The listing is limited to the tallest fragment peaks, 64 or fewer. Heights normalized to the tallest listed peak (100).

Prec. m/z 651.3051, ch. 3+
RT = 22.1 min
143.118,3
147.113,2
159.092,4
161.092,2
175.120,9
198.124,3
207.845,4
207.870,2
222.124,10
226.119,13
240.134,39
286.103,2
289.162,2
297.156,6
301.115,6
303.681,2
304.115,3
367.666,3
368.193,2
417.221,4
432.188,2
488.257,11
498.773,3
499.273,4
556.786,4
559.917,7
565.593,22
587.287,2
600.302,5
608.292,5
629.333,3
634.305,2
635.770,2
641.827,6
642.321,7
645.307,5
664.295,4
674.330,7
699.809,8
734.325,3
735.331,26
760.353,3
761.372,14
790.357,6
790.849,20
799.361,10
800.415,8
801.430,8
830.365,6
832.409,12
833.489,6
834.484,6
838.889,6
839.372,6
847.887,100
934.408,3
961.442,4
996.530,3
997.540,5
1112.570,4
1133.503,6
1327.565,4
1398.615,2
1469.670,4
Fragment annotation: 159.092 [immonium W], 175.120 [y1], 198.124 [internal PQ-CO], 226.119 [internal PQ], 240.134 [b2-H2O], 289.162 [y2], 297.156 [internal PQA], 368.193 [internal PQAA], 417.221 [y3], 488.257 [y4], 565.593 [y15³⁺], 608.292 [y16³⁺], 645.307 [p-H2O³⁺], 664.295 [y11²⁺], 674.330 [y5], 699.809 [y12²⁺], 735.331 [y13²⁺], 761.372 [y6], 790.357 [y14-H2O²⁺], 790.849 [y14-NH3²⁺], 799.361 [y14²⁺], 832.409 [y7], 838.889 [y15-H2O²⁺], 839.372 [y15-NH3²⁺], 847.887 [y15²⁺], 961.442 [y8], 1133.503 [y9], 1327.565 [y11], 1398.615 [y12], 1469.670 [y13]
Putative peptide: EKPQAAGHD(cam)EASWAQNR
P(correct): 70%
Could also be: EKPQAAGHDE(cam)ASWAQNR (15%); EKPQAAGH(cam)DEASWAQNR (5%)
Too few site-determining ions to place the modification firmly.
Source protein: Peptidoglycan-associated lipoprotein (pal, A0A125EMI3); Position in protein: 145-161

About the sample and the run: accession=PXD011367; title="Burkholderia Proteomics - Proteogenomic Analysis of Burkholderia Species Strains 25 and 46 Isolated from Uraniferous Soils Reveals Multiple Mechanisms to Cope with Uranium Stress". Source organism: Burkholderia sp. H5.7(2011). Conditions of this sample: strain: SRS-46; genome: SAMN08567954; material: cells; treatment: untreated (no uranium); dose: 0 µM uranium; time: 1 day; medium: 4 M medium with 0.04% yeast extract. Proteins were proteolysed with trypsin. Measured on Q Exactive.